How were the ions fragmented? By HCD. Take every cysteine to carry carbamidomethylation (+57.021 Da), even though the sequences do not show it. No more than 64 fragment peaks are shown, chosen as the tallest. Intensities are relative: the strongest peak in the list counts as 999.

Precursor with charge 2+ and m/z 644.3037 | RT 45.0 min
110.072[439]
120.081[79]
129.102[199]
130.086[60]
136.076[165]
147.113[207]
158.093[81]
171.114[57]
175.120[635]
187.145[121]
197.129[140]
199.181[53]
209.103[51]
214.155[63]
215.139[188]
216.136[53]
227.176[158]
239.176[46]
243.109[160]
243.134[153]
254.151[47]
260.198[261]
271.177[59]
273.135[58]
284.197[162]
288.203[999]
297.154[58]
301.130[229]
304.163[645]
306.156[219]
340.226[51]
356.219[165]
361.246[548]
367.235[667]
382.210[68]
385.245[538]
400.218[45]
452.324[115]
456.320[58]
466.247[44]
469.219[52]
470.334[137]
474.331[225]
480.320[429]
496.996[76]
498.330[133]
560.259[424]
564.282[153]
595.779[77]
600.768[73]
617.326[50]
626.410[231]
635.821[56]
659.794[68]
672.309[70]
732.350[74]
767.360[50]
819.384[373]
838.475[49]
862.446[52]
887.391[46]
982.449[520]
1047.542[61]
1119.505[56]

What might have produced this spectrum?
PAHYSDVVDER, 99%

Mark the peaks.
304.163 is y2; 175.120 is y1; 982.449 is y8; 110.072 is Imm-H; 560.259 is y9^2; 819.384 is y7; 306.156 is b3; 136.076 is Imm-Y; 158.093 is y1-17; 595.779 is y10^2; 732.350 is y6; 1119.505 is y9; 469.219 is b4; 617.326 is y5